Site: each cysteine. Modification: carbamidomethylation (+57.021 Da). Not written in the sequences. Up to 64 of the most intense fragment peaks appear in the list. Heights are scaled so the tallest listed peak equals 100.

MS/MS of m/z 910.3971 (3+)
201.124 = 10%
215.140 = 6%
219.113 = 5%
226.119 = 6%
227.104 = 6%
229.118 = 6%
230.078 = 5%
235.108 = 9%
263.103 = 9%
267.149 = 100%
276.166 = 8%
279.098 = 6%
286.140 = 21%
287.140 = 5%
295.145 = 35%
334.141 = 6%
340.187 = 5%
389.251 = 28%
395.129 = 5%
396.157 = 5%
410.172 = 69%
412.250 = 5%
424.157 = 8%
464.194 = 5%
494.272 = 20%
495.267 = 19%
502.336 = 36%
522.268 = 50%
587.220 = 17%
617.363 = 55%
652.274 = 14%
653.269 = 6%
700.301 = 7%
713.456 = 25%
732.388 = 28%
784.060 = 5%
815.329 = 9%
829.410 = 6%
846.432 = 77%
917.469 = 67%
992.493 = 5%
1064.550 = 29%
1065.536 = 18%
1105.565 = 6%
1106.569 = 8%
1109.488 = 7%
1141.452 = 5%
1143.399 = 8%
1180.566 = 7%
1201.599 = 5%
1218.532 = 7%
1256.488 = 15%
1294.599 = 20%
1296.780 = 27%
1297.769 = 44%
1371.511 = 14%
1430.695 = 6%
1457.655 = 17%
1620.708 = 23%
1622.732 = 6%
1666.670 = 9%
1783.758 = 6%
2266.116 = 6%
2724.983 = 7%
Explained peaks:
- a2, 267.149
- y7, 846.432
- b3, 410.172
- y8, 917.469
- y5, 617.363
- y4, 502.336
- b2, 295.145
- y9, 1064.550
- y6, 732.388
- y3, 389.251
- y13, 1620.708
- internal-DIG, 286.140
- y11, 1294.599
- y12, 1457.655
- internal-DI-CO, 201.124
- internal-FD-CO, 235.108
- internal-FD, 263.103
- y2, 276.166
- internal-GNDH, 424.157
- internal-IT, 215.140
- internal-YD, 279.098
- internal-DFA, 334.141
- internal-DI, 229.118
- y7-NH3, 829.410
- internal-FA, 219.113
- internal-ND, 230.078
- internal-HYY, 464.194
Top candidate: FFDIGNDHYYYDDFANDDIITR (0.99)
Mods: none
Precursor mass error: -0.8 ppm
Bonds covered: 13 of 21
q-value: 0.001

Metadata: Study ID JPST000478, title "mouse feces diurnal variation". The study examines diurnal variation of the mouse fecal metaproteome. Feces were collected at several time points of the day (T1–T3) on several days (D1–D3), apparently from several mice, and analysed by shotgun proteomics. The sample: organism: Mus musculus; material: feces. enzyme=trypsin. Spectra were acquired on Q Exactive.